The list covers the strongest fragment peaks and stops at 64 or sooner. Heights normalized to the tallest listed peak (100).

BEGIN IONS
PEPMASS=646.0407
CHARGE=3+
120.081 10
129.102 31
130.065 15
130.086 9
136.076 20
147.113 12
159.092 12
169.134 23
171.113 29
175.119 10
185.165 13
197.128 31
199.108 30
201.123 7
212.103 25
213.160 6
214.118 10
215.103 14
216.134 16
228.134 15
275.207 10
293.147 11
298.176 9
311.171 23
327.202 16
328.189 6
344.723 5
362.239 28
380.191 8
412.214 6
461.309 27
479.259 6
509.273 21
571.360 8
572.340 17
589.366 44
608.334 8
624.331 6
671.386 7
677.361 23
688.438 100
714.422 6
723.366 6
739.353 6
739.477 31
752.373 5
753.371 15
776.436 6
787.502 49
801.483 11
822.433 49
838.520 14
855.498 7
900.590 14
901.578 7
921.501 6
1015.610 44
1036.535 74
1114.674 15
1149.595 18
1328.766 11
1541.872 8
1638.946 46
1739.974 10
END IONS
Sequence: VPTPNVS(fo)VVDLVVQVSKK
Probability correct: 85%
Modifications: formylation on S7
Molecular formula: C87H150N22O27
Bond coverage: 16 of 17
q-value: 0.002
Protein: Glyceraldehyde-3-phosphate dehydrogenase (LOC100846055, A0A0Q3GPX9)
Protein positions: 310-327
Organism: Brachypodium distachyon
Stretches of unproven order: V1-P2
Marked peaks:
147.113 → y1
275.207 → y2
362.239 → y3
461.309 → y4
589.366 → y5
688.438 → y6
344.723 → y6²⁺
787.502 → y7
900.590 → y8
1015.610 → y9
1114.674 → y10
1328.766 → y12
714.422 → y13²⁺
1541.872 → y14
1638.946 → y15
1739.974 → y16
197.128 → b2
298.176 → b3
509.273 → b5
608.334 → b6
723.366 → b7
822.433 → b8
921.501 → b9
1036.535 → b10
1149.595 → b11
129.102 → y1-H2O
130.086 → y1-NH3
571.360 → y5-H2O
572.340 → y5-NH3
169.134 → a2
171.113 → internal PT-CO
185.165 → internal LV-CO
199.108 → internal PT
212.103 → internal PN
213.160 → internal LV
214.118 → internal NV
215.103 → internal VS(fo)
216.134 → internal SK
228.134 → internal VQ
311.171 → internal PNV
327.202 → internal VVQ
624.331 → internal PNVS(fo)VV

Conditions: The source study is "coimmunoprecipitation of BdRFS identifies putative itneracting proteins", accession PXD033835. Organism of origin: Brachypodium distachyon. The protease used was trypsin. Note that the instrument was Q Exactive HF. Charge deconvolution was applied to those fragments whose charge was readable.